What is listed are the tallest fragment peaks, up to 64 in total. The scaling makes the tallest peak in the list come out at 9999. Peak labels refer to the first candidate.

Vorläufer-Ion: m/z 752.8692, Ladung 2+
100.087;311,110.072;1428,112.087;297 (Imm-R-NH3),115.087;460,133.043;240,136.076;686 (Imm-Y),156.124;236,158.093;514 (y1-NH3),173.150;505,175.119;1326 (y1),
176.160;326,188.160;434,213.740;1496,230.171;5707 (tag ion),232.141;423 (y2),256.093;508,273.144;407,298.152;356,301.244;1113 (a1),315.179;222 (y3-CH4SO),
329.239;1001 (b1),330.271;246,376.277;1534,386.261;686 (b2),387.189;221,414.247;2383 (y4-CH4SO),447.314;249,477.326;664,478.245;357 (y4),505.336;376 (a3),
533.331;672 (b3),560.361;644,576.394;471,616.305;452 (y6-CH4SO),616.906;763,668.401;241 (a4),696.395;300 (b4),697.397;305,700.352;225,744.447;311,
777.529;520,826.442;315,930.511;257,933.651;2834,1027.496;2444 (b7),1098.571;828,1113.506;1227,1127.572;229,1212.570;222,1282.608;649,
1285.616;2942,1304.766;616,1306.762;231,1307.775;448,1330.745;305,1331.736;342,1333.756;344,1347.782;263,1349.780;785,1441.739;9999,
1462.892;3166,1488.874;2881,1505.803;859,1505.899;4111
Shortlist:
1. (tmt)-VGFYESDVM(ox)GR, probability 0.99
Modifications: a TMT 6/10/11-plex tag on the N-terminus and oxidation on M9
Chemical formula: C63[13C]4H102N15[15N]O21S
Calculated monoisotopic mass: 1503.7231 Da
Matched intensity: 29%
Bond coverage: 7 of 10
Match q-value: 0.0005
Protein: Alpha-2-macroglobulin (A2M, P01023)
Protein's organism: Homo sapiens

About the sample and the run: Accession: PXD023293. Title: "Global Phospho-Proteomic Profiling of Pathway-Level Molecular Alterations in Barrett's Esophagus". The material is from Homo sapiens. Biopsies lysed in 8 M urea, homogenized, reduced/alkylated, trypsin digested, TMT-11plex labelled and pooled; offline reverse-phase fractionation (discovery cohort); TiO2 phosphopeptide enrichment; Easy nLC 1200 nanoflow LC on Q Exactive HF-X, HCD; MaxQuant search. Experimental condition: material: esophageal biopsy; multiplexed: Barrett's esophagus, paired adjacent normal and non-Barrett's control biopsies. Protease for the digest: trypsin. Measured on Q Exactive HF-X. Processing: isotope clusters collapsed and converted to charge 1; other peaks left as measured.